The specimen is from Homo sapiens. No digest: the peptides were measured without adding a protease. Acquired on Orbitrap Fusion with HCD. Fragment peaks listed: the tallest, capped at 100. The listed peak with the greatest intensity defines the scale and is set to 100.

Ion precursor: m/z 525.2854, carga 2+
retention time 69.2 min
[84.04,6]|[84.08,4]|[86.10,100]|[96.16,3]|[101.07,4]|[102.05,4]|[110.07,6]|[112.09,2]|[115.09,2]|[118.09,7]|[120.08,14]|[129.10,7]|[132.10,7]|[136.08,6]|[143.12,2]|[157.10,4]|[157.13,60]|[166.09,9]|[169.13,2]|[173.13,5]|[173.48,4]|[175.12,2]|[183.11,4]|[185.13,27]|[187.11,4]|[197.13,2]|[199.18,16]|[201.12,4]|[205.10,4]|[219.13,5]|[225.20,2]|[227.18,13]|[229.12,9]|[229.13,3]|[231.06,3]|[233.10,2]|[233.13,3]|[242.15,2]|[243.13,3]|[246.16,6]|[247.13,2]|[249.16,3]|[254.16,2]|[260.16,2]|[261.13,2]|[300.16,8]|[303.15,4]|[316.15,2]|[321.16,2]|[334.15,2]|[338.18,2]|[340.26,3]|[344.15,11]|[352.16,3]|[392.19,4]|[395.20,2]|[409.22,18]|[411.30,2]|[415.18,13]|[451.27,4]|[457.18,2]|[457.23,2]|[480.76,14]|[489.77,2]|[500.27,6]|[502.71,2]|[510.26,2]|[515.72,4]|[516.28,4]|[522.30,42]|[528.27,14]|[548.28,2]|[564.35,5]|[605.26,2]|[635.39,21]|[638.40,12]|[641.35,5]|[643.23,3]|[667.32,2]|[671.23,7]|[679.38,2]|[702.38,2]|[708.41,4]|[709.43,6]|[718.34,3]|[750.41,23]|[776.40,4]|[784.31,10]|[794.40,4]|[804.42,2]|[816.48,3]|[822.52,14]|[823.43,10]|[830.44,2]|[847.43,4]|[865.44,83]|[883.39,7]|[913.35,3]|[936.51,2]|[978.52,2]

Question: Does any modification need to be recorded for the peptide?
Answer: Modifications to report: none.

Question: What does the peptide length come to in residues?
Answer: Length: 9 residues.

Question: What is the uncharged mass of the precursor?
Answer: The expression (m/z − 1.00728) × 2 evaluates to 1048.556 Da.

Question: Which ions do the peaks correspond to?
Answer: y2 +RA at 246.16; y3 +Y at 409.22; y4 +I at 522.30; y5 +I at 635.39; y6 +D at 750.41; y7 +D at 865.44; y8 +L at 978.52; y8(2+) at 489.77; b2 +AL at 185.13; b3 +D at 300.16; b4 +D at 415.18; b5 +I at 528.27; b6 +I at 641.35; b7 +Y at 804.42; b8(2+) +R at 480.76; y2-17 at 229.13; y3-17 at 392.19; y7-18 at 847.43; b5-18 at 510.26; a2 at 157.13; a5 at 500.27; precursor-18(2+) at 516.28; internal LD-28 at 201.12; internal LD at 229.12; internal DD at 231.06; internal LDD at 344.15; internal LDDI at 457.23; imm L/I at 86.10; imm R-17 at 112.09; imm Y at 136.08

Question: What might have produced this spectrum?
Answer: ALDDIIYRA (high, 99%)
Probably co-isolated: ILDSGIYRI (2+), giving y1 at 132.10; b2 at 227.18; y3 at 451.27; y4 at 564.35; y6 at 708.41; y7 at 823.43; y8 at 936.51